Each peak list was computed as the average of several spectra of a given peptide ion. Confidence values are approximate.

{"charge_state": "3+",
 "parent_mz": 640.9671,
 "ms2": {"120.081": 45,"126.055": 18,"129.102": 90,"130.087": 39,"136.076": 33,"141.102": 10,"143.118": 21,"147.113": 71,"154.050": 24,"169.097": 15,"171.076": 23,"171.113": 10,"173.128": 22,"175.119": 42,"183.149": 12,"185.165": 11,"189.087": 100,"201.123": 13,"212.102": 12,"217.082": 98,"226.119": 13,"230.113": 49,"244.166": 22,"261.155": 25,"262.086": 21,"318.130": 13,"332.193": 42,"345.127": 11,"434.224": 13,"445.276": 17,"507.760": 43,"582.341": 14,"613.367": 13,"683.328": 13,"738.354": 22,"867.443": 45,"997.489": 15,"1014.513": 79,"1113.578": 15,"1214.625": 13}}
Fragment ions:
y1+ 147.113
y2+ 261.155
y3+ 332.193
y4+ 445.276
y5+ 582.341
y8+ 867.443
y8++ 434.224
y9+ 1014.513
y9++ 507.760
y10+ 1113.578
y11+ 1214.625
y13++ 738.354
b2+ 217.082
b3+ 318.130
y1-H2O+ 129.102
y1-NH3+ 130.087
y9-NH3+ 997.489
a2+ 189.087
int. TV-CO 173.128
int. TV 201.123
int. TQ-H2O 212.102
int. TQ 230.113
int. NM(+15.99) 262.086
Imm-F 120.081
Best hit: SETQNM(+15.99)TVFGNNHIANK
Confidence: near certain
PTMs: oxidation on M6 | Elemental formula: C79H125N25O29S | Monoisotopic mass: 1919.8796 Da | Matched intensity: 76% | Order taken from the database: S1-E2, N5-M6, G10-N12

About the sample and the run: Sample origin: Escherichia coli. MS/MS fragmentation: HCD.